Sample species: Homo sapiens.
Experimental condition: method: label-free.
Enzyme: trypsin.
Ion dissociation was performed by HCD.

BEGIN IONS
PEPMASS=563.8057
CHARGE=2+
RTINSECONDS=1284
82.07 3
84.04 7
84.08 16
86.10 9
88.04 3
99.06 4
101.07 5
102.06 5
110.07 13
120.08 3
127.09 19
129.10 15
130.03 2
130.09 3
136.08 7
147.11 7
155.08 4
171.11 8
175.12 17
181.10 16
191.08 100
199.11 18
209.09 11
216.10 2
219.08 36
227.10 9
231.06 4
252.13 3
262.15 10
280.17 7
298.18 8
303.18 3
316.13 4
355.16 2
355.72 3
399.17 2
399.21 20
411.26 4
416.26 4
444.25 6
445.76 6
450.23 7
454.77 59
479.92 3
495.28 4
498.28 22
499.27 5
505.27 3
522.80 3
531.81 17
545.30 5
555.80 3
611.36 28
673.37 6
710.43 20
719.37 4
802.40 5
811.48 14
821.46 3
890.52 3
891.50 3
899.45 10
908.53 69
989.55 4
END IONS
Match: M[Oxidation]APTVLVHSR
Probability correct: 0.99
PTMs: oxidation on M1
Elemental formula: C48H83N15O14S
Calculated monoisotopic mass: 1125.5965 Da
Error: +0.3 ppm
Matched intensity: 71%
Bond coverage: 8 of 9
Source protein: BCL-6 corepressor (BCOR, Q6W2J9)
Location: 461-470
Measured neutral mass: 1125.597 Da
Annotated peaks: 175.12 is y1, 262.15 is y2, 399.21 is y3, 498.28 is y4, 611.36 is y5, 710.43 is y6, 355.72 is y6++, 811.48 is y7, 908.53 is y8, 454.77 is y8++, 219.08 is b2, 316.13 is b3, 890.52 is y8-H2O, 891.50 is y8-NH3, 445.76 is y8-H2O++, 155.08 is b2-CH4SO, 252.13 is b3-CH4SO, 399.17 is b4-H2O, 191.08 is a2, 531.81 is parent-CH4SO++, 171.11 is PT-CO internal, 181.10 is PT-H2O internal, 199.11 is PT internal, 280.17 is PTV-H2O internal, 298.18 is PTV internal, 411.26 is PTVL internal, 86.10 is L/I immonium, 110.07 is H immonium